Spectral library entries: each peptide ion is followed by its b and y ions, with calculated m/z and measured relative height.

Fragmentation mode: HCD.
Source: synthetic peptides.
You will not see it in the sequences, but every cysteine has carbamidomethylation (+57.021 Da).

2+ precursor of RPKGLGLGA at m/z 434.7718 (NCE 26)
[147.08 94] y2
[254.16 40] b2
[260.16 18] y3
[276.68 8] b5²⁺
[305.20 9] b6²⁺
[317.18 9] y4
[361.74 100] b7²⁺
[382.26 23] b3
[390.25 31] b8²⁺
[430.27 3] y5
[439.28 11] b4
[487.29 4] y6
[552.36 52] b5
[609.38 63] b6
[615.38 14] y7
[712.44 8] y8
[722.47 80] b7
[779.49 9] b8

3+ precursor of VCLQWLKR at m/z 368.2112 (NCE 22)
[175.12 2] y1
[208.65 1] y3²⁺
[260.11 6] b2
[301.69 1] y4²⁺
[303.21 3] y2
[365.72 5] y5²⁺
[373.19 1] b3
[416.30 4] y3
[422.26 42] y6²⁺
[501.25 1] b4
[502.28 100] y7²⁺
[602.38 12] y4
[687.33 1] b5
[730.44 7] y5
[843.52 1] y6

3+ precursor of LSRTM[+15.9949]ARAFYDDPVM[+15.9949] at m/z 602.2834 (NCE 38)
[166.05 100] y1
[201.12 7] b2
[265.12 7] y2
[357.22 3] b3
[362.17 5] y3
[416.73 2] b7²⁺
[452.25 2] b8²⁺
[525.78 4] b9²⁺
[607.31 2] b10²⁺
[664.82 23] b11²⁺
[722.34 81] b12²⁺
[770.86 7] b13²⁺
[820.40 4] b14²⁺

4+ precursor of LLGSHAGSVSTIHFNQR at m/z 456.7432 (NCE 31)
[175.12 27] y1
[227.18 28] b2
[284.20 66] b3
[351.18 62] y5²⁺
[371.23 35] b4
[407.72 11] y6²⁺
[417.22 38] y3
[485.25 66] y13³⁺
[501.76 12] y8²⁺
[514.26 25] y14³⁺
[533.27 100] y15³⁺
[564.29 59] y4
[570.96 95] y16³⁺
[623.32 48] y11²⁺
[658.84 64] y12²⁺
[701.35 70] y5
[814.43 13] y6
[1002.51 16] y8

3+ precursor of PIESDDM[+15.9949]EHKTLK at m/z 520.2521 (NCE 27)
[147.11 7] y1
[211.14 23] b2
[260.20 2] y2
[313.70 2] y5²⁺
[340.19 6] b3
[361.24 4] y3
[378.22 1] y6²⁺
[427.22 1] b4
[451.74 7] y7²⁺
[489.34 3] y4
[509.26 11] y8²⁺
[535.71 1] b9²⁺
[542.25 4] b5
[566.77 3] y9²⁺
[599.76 3] b10²⁺
[610.28 22] y10²⁺
[626.40 4] y5
[650.28 4] b11²⁺
[657.27 7] b6
[674.81 100] y11²⁺
[706.82 6] b12²⁺
[731.35 42] y12²⁺
[755.44 2] y6
[804.31 1] b7
[902.48 1] y7
[933.35 1] b8
[1017.50 1] y8
[1132.53 1] y9
[1219.56 1] y10